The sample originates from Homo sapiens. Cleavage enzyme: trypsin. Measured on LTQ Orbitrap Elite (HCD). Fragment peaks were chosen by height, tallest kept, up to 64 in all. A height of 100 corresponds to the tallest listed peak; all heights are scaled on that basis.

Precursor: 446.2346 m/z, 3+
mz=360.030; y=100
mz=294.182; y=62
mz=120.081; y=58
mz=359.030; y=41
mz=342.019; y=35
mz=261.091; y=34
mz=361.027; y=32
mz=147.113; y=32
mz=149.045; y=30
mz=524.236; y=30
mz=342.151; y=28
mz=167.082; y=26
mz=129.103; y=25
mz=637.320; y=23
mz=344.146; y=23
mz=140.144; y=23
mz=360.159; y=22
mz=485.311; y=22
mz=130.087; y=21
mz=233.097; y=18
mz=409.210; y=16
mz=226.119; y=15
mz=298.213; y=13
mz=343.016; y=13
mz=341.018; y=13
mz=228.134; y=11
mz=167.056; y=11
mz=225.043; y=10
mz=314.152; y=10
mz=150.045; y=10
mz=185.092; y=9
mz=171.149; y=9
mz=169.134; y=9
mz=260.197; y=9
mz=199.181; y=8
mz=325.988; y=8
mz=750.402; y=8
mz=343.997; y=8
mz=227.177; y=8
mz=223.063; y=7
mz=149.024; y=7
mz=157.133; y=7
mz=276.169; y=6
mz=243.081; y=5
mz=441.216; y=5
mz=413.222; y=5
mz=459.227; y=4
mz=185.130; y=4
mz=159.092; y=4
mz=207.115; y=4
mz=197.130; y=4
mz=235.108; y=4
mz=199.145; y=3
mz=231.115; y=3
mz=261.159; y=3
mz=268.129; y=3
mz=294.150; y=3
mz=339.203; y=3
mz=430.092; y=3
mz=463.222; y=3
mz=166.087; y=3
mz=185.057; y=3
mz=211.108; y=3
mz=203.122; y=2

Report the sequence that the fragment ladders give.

The 3+ precursor ion, m/z 446.2346, has neutral mass 1335.682 Da.

y-ion ladder, read starting at the C-terminus, from H2O plus a proton (19.018):
y1 147.113: +128.095 = K
y2 294.182: +147.069 = F
y3 409.210: +115.028 = D
y4 524.236: +115.026 = D
y5 637.320: +113.084 = L/I
y6 750.402: +113.082 = L/I
From the last y ion to the intact peptide (MH+): 586.29 = a gap, left open

b-ion ladder, read starting at the N-terminus, from a single proton (1.007):
b2 261.091: +260.084 = possibly E + M (order not shown)
b3 360.159: +99.068 = V
b4 459.227: +99.068 = V

Given the precursor mass, the b ion at 459.227 and the y ion at 750.402 break bonds that are 128.07 apart: Q

Sequence with mass gaps: (260.084 Da)VVQLLDDFK. Mass does not tell L from I, so L stands for either.

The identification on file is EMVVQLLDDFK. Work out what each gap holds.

- EM: calculated 260.083, observed 260.084
Calculated mass 1335.674 Da; observed 1335.682 Da.

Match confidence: firm, 99%
Ions assigned:
m/z 120.081: immonium F
m/z 129.103: y1-H2O
m/z 130.087: y1-NH3
m/z 147.113: y1
m/z 233.097: a2
m/z 243.081: b2-H2O
m/z 261.091: b2
m/z 276.169: y2-H2O
m/z 294.182: y2
m/z 342.151: b3-H2O
m/z 344.146: internal-LDD
m/z 360.159: b3
m/z 409.210: y3
m/z 441.216: b4-H2O
m/z 459.227: b4
m/z 524.236: y4
m/z 637.320: y5
m/z 750.402: y6